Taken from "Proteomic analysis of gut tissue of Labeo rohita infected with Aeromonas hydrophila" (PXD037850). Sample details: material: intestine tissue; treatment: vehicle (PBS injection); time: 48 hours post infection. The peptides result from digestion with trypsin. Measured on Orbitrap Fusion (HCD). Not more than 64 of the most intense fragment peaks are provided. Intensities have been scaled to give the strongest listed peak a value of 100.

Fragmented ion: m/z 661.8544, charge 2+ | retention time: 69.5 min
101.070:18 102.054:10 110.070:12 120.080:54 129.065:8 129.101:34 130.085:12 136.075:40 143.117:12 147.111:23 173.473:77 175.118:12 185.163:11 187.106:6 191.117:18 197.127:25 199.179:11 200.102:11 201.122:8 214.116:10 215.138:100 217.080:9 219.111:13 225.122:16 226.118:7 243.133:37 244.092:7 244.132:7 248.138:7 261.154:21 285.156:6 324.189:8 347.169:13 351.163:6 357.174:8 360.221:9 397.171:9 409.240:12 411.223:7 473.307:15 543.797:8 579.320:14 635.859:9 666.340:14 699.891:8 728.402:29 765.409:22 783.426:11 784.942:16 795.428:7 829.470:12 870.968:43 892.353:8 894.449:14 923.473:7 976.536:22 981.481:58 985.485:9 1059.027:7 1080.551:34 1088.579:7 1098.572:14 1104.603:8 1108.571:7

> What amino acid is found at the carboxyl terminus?
K (lysine).

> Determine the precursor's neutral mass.
First m/z − 1.00728, then × 2: 1321.694 Da.

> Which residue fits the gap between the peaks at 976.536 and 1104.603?
Measured gap 128.067 versus residue mass 128.059: a match to glutamine (Q).

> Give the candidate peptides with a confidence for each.
#1 FAQFNEILVNK (confidence 90%)

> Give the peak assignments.
120.080,imm. F
129.101,y1-H2O
147.111,y1
976.536,y8
261.154,y2
191.117,a2
101.070,imm. Q
473.307,y4
579.320,y10-H2O 2+
347.169,b3
219.111,b2
829.470,y7
130.085,y1-NH3
102.054,imm. E
360.221,y3
357.174,int NEI
543.797,y9-H2O 2+
1104.603,y9
Likely interfering peptide: EIVSEVEQYVK, 2+, precursor 661.85. Ions: b2 243.133, y3 409.240, y5 666.340, y6 765.409, y7 894.449, y8 981.481, y9 1080.551